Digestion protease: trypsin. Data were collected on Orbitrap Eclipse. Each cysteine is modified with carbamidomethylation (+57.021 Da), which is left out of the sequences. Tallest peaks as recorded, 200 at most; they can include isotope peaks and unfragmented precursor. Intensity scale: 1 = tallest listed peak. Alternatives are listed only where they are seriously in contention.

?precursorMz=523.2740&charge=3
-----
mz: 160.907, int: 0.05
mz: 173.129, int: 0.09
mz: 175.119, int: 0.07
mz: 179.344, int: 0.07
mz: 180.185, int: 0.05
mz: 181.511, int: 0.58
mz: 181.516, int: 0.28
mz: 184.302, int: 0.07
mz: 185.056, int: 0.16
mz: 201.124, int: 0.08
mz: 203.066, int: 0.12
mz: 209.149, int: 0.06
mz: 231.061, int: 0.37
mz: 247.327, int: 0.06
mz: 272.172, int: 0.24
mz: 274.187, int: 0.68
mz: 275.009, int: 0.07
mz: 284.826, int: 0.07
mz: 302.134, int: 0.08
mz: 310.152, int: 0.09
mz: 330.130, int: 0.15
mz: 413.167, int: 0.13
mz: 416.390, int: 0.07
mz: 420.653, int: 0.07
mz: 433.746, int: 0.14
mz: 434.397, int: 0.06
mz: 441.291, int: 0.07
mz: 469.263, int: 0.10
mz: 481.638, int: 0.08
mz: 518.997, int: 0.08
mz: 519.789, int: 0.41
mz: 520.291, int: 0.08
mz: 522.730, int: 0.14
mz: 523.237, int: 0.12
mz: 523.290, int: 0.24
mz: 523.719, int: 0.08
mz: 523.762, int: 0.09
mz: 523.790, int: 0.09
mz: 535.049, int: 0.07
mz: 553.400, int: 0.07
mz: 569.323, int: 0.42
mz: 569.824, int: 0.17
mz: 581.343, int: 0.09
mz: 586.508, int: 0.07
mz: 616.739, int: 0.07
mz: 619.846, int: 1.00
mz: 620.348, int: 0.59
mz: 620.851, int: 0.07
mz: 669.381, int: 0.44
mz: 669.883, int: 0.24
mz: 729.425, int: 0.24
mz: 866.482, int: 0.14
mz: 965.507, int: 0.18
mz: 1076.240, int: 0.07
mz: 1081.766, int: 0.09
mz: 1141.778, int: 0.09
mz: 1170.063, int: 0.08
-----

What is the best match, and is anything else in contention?
DDVTVTAHNLLDVR
How sure: 99%

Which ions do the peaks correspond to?
- VT-28 internal, 173.129
- y1, 175.119
- VT internal, 201.124
- a2, 203.066
- b2, 231.061
- y2, 274.187
- a3, 302.134
- TAH internal, 310.152
- b3, 330.130
- b4-18, 413.167
- y7^2+, 433.746
- y8^2+, 469.263
- y9^2+, 519.789
- y9^2+ iso1, 520.291
- y10^2+, 569.323
- y10^2+ iso1, 569.824
- y11^2+, 619.846
- y11^2+ iso1, 620.348
- y11^2+ iso2, 620.851
- y12^2+, 669.381
- y12^2+ iso1, 669.883
- y6, 729.425
- y7, 866.482